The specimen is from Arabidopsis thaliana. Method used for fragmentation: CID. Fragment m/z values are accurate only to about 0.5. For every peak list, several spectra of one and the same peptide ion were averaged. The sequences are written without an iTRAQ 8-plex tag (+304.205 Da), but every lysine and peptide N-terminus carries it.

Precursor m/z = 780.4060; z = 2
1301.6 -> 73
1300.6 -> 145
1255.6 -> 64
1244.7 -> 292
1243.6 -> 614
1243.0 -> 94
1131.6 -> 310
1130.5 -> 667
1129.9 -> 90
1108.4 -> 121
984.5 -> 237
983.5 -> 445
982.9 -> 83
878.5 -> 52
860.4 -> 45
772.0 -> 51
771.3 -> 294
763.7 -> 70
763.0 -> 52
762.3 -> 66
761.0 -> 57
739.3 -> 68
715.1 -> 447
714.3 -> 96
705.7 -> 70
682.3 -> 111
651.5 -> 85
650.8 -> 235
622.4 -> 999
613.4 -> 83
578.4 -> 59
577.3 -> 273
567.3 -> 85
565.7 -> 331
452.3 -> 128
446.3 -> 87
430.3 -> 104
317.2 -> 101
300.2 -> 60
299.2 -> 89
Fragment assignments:
1130.5 b7
1243.6 b8
983.5 b6
1131.6 b7 iso1
771.3 prec-18^2
1244.7 b8 iso1
577.3 y5
984.5 b6 iso1
1300.6 b9
452.3 b1
1108.4 y10
682.3 b3
430.3 y4
317.2 y3
299.2 y3-18
567.3 b2
1301.6 b9 iso1
739.3 b4
578.4 y5 iso1
878.5 y8
860.4 y8-18
Shortlist:
* FDDGPFFLGQL 0.99
Modified residues: only the fixed ones
Calculated monoisotopic mass: 1558.7974 Da
Share of listed intensity explained: 58%
Cleavages seen: 8 of 10
Protein: Glutathione S-transferase L3 (GSTL3, Q9LZ06)
Protein's organism: Arabidopsis thaliana
Residues whose order the peaks leave open: P5-F6, Q10-L11